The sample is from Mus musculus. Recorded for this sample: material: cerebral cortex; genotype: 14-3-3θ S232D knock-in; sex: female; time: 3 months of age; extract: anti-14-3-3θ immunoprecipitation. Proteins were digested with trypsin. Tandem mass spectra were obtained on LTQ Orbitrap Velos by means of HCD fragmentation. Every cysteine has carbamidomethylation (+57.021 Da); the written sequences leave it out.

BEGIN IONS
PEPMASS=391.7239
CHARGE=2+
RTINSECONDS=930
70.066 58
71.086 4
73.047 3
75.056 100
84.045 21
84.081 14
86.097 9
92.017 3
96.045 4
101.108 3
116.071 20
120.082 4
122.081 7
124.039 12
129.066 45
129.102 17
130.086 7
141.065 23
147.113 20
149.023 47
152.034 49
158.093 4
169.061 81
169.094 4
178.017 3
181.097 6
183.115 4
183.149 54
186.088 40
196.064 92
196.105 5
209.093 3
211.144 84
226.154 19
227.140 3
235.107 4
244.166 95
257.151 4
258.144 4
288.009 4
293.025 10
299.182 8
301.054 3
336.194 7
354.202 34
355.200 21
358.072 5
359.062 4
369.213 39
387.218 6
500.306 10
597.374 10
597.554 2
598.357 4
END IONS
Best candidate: KPEPSPK
Confidence: 0.80
Lower-ranked matches: another sequence or form (confidence 0.20)
Measured neutral mass: 781.433 Da
Peak labels: 244.166 y2; 70.066 immonium P; 84.045 immonium E-H2O; 355.200 b3; 147.113 y1; 226.154 b2; 129.102 y1-H2O; 84.081 immonium K-NH3; 130.086 y1-NH3; 227.140 y2-NH3; 101.108 a1